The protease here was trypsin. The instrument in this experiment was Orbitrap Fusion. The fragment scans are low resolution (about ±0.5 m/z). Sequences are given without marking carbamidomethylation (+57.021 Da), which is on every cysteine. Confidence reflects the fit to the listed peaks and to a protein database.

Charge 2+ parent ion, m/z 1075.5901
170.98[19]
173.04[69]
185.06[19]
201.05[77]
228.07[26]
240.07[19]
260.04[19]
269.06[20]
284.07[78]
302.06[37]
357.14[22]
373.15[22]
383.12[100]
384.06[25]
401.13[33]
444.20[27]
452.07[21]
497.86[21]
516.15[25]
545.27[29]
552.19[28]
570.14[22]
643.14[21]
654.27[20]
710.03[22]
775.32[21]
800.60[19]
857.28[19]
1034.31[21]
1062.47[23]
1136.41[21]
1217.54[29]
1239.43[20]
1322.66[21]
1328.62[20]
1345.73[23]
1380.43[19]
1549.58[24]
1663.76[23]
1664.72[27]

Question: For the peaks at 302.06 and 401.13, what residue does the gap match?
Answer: The interval measures 99.07 and matches valine (V), residue mass 99.07.

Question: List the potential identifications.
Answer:
1. TVTVISGFQSNQETLTALLK, 99%

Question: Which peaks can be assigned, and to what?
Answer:
- y2+, 260.04
- y3+, 373.15
- y4+, 444.20
- y5+, 545.27
- y11+, 1217.54
- y12+, 1345.73
- y14+, 1549.58
- y14++, 775.32
- b2+, 201.05
- b3+, 302.06
- b4+, 401.13
- y12-NH3+, 1328.62
- b3-H2O+, 284.07
- b4-H2O+, 383.12
- a2+, 173.04
- b4-H2O+ isotope, 384.06